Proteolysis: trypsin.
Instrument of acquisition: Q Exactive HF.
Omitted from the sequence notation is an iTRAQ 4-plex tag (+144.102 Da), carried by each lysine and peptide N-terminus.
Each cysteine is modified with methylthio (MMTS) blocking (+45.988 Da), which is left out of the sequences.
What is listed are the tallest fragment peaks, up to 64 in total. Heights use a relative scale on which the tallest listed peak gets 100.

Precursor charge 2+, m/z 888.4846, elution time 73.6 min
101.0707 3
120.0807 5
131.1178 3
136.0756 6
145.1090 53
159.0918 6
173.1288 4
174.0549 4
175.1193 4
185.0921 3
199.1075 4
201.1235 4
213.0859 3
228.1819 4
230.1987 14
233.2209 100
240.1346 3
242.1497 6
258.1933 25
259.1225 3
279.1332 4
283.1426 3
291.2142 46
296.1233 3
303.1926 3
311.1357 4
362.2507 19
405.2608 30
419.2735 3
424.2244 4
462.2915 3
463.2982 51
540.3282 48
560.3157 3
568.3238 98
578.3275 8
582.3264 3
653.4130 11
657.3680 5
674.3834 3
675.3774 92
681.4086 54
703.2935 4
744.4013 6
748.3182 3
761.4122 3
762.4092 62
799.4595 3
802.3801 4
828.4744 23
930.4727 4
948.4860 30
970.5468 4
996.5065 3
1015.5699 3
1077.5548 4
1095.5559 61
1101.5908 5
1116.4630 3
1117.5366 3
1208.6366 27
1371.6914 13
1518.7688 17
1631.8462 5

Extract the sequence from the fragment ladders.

Precursor m/z 888.4846 at 2+ works out to 1774.955 Da neutral mass.

y ions, from the C-terminus, starting at water plus a proton (19.018):
y1 291.2142: +272.1964 = K(+144.10)
y2 362.2507: +71.0365 = A
y3 463.2982: +101.0475 = T
y4 578.3275: +115.0293 = D
y5 675.3774: +97.0499 = P
y6 762.4092: +87.0318 = S
y7 948.4860: +186.0768 = W
y8 1095.5559: +147.0699 = F
y9 1208.6366: +113.0807 = L/I
y10 1371.6914: +163.0548 = Y
y11 1518.7688: +147.0774 = F
Subtract the last y ion from the whole peptide (MH+): 257.19 = L/I with the terminal +144.10

The b series is read from the N-terminus and starts from a proton (1.007):
b1 258.1933: +257.1860 = L/I with the terminal +144.10
b2 405.2608: +147.0675 = F
b3 568.3238: +163.0630 = Y
b4 681.4086: +113.0848 = L/I
b5 828.4744: +147.0658 = F
b7 1101.5908: +273.1164 = a gap, perhaps S + W

The peptide matched here is IFYIFWSPDTAK; its mass is calculated as 1774.954 Da. Note that the steps do not separate L from I.

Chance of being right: 99%
Peak identities: b3+ (568.32); y5+ (675.38); y6+ (762.41); y8+ (1095.56); b4+ (681.41); tag ion (145.11); y3+ (463.30); a3+ (540.33); y1+ (291.21); b2+ (405.26); y7+ (948.49); y9+ (1208.64); b1+ (258.19); b5+ (828.47); y2+ (362.25); y11+ (1518.77); a1+ (230.20); y10+ (1371.69); a4+ (653.41); y4+ (578.33); y6-H2O+ (744.40); immonium Y (136.08); immonium W (159.09); immonium F (120.08); b7+ (1101.59); y5-H2O+ (657.37); internal FYI (424.22); y7-H2O+ (930.47); y8-H2O+ (1077.55); internal FY (311.14); internal FY-CO (283.14); internal SP (185.09); y4-H2O+ (560.32); internal PD (213.09)